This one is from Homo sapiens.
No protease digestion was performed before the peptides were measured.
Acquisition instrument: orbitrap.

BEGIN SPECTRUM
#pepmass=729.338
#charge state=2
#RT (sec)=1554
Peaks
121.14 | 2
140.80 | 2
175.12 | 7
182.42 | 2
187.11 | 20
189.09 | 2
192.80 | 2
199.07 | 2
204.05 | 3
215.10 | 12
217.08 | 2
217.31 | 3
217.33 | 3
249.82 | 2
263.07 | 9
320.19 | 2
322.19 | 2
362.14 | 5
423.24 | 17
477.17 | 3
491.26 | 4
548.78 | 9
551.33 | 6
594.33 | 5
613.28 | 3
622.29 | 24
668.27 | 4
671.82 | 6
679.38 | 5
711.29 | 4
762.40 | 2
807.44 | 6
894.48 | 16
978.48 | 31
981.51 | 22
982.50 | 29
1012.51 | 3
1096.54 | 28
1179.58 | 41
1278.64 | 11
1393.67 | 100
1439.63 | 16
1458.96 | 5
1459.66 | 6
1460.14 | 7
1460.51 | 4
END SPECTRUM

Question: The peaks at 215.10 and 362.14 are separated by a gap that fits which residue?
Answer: A gap of 147.04 fits methionine (M) with oxidation, residue mass 147.04.

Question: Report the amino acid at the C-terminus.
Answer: Arginine, symbol R.

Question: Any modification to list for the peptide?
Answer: Reportable modification: yes; oxidation on M3.

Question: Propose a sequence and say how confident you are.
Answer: DVM[Oxidation]DSSQQKTFR
Est. probability: 0.99

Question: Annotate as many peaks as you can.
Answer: 175.12 = y1; 322.19 = y2; 423.24 = y3; 551.33 = y4; 679.38 = y5; 807.44 = y6; 894.48 = y7; 981.51 = y8; 491.26 = y8++; 1096.54 = y9; 548.78 = y9++; 622.29 = y10++; 671.82 = y11++; 215.10 = b2; 362.14 = b3; 477.17 = b4; 1179.58 = y10-CH4SO; 613.28 = y10-H2O++; 1278.64 = y11-CH4SO; 187.11 = a2

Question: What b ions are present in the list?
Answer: b2, b3 and b4.

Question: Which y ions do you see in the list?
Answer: y1, y2, y3, y4, y5, y6, y7, y8, y9, y10 and y11.

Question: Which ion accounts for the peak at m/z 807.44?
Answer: Peak at m/z 807.44, assigned y6: the last 6 residues (QQKTFR), charge 1+.

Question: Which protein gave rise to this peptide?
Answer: WD repeat and HMG-box DNA-binding protein 1 (WDHD1, O75717), residues 122 to 133.